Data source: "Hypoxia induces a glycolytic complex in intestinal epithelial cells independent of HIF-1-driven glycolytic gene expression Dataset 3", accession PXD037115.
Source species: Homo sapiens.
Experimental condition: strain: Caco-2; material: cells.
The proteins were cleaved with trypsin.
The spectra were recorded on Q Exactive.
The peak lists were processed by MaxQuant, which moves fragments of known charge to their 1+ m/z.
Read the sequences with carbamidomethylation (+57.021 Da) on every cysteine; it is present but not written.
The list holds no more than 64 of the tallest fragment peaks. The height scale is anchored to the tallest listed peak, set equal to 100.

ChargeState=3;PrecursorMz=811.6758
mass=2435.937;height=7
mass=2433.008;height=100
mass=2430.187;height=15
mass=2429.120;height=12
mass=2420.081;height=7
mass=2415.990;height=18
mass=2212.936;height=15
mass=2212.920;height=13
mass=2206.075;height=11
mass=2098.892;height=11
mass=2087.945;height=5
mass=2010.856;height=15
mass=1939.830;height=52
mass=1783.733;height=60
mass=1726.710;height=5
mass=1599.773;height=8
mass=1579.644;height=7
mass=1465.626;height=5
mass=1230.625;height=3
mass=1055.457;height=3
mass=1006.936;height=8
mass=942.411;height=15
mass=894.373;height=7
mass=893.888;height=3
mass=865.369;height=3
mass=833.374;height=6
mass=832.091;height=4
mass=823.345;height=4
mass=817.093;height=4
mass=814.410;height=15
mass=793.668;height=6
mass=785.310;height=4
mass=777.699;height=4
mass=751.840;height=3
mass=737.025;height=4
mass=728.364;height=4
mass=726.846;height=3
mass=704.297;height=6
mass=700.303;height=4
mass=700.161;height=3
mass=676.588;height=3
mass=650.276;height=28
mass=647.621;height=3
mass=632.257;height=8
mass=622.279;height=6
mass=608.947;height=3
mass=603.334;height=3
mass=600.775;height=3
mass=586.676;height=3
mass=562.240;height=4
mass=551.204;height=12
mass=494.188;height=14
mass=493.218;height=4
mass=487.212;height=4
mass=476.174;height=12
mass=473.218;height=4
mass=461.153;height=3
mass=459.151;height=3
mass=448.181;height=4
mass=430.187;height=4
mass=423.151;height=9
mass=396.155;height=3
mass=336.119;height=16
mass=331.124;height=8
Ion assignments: 704.30: y12++; 1579.64: y14; 1726.71: y15; 1783.73: y16; 1939.83: y18; 2010.86: y19; 2212.92: y21; 336.12: b3; 423.15: b4; 494.19: b5; 551.20: b6; 650.28: b7; 476.17: b5-H2O; 622.28: a7; 2433.01: prec; 331.12: internal DSAG
Sequences that fit: {"GYDSAGVGFDGGNDKDWEANACK": "90%"}
PTMs: only the fixed ones | Molecular formula: C102H145N29O39S | Theoretical neutral mass: 2431.9975 Da | Bonds covered: 9 of 22 | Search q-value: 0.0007 | Protein: Glutamine--fructose-6-phosphate aminotransferase [isomerizing] 1 (GFPT1, Q06210) | Neutral mass: 2432.006 Da | Residues the ladder does not order: G1-Y2, D10-G11, G12-K23